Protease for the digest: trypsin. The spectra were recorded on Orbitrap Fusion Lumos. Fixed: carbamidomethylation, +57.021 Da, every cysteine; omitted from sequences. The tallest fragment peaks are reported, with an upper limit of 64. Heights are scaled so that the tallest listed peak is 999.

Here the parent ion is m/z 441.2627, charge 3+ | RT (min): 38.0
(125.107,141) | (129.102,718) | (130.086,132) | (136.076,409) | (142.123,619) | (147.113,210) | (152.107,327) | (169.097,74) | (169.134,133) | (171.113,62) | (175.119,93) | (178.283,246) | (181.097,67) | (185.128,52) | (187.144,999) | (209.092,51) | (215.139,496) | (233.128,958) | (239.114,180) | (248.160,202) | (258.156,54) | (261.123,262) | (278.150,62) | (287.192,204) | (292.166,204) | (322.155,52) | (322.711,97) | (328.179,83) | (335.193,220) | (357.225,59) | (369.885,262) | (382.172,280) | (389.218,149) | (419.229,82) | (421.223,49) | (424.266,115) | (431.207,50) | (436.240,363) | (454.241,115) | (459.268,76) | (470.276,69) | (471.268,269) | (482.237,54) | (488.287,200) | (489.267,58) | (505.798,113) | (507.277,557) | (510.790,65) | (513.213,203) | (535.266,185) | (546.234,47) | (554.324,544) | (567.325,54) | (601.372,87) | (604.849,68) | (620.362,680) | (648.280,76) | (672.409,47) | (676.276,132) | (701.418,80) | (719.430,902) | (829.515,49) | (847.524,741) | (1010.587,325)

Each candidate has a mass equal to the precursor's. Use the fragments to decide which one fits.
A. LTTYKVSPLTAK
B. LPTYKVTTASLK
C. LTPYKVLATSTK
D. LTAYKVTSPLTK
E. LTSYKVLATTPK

Answer: C
Ion matches (b and y): 4 for A, 9 for B, 14 for C, 5 for D and 4 for E.

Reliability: firm
Fragment ions: y1-H2O = 129.10 | y1-NH3 = 130.09 | immonium Y = 136.08 | y1 = 147.11 | int(LA) = 185.13 | a2 = 187.14 | b2 = 215.14 | int(PY-CO) = 233.13 | y2 = 248.16 | int(PY) = 261.12 | int(YK) = 292.17 | y3 = 335.19 | y10³⁺ = 369.89 | int(PYK) = 389.22 | y8²⁺ = 424.27 | y4 = 436.24 | int(PYKV) = 488.29 | y5-H2O = 489.27 | y9²⁺ = 505.80 | y5 = 507.28 | y10²⁺ = 554.32 | int(PYKVL) = 601.37 | y11²⁺ = 604.85 | y6 = 620.36 | int(PYKVLA) = 672.41 | y7-H2O = 701.42 | y7 = 719.43 | y8-H2O = 829.52 | y8 = 847.52 | y9 = 1010.59